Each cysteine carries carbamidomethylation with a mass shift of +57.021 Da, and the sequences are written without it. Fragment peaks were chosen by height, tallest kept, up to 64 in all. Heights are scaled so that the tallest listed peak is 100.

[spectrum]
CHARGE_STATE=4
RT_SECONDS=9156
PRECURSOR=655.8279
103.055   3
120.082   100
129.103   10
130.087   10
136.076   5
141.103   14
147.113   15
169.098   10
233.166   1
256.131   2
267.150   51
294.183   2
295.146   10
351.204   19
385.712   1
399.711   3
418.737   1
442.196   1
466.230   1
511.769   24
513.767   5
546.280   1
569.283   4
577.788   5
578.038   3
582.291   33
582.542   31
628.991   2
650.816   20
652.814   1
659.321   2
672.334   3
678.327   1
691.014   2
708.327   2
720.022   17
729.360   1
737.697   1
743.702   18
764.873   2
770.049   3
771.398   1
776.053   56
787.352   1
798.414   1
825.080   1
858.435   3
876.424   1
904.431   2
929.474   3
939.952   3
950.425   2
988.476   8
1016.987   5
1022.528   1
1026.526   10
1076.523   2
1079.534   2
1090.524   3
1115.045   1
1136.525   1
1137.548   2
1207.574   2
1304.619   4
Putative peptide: FFPASADRTVIDYN[Deamidated]GERTLDGFK
Estimated probability: 0.99
Formula: C118H174N30O38
Calculated mass: 2619.2605 Da
Mass error: +8.4 ppm
Protein match: Protein disulfide-isomerase (P4HB, P07237)
Residues: 445-467
Taxon: Homo sapiens
Residues whose order the peaks leave open: A6-D7, R8-V10, G15-E16, R17-L19
Assigned peaks: 147.113 y1, 294.183 y2, 351.204 y3, 466.230 y4, 418.737 y7^2, 1022.528 y9, 511.769 y9^2, 569.283 y10^2, 650.816 y11^2, 708.327 y12^2, 764.873 y13^2, 628.991 y16^3, 691.014 y18^3, 1079.534 y19^2, 720.022 y19^3, 1115.045 y20^2, 743.702 y20^3, 776.053 y21^3, 582.291 y21^4, 825.080 y22^3, 295.146 b2, 129.103 y1-18, 130.087 y1-17, 267.150 a2, 141.103 internal PA-28, 169.098 internal PA, 256.131 internal PAS, 442.196 internal PASAD, 120.082 immonium F, 136.076 immonium Y, 582.542 y21^4 13C

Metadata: Species: Homo sapiens. Digestion protease: trypsin. Fragmentation used: HCD.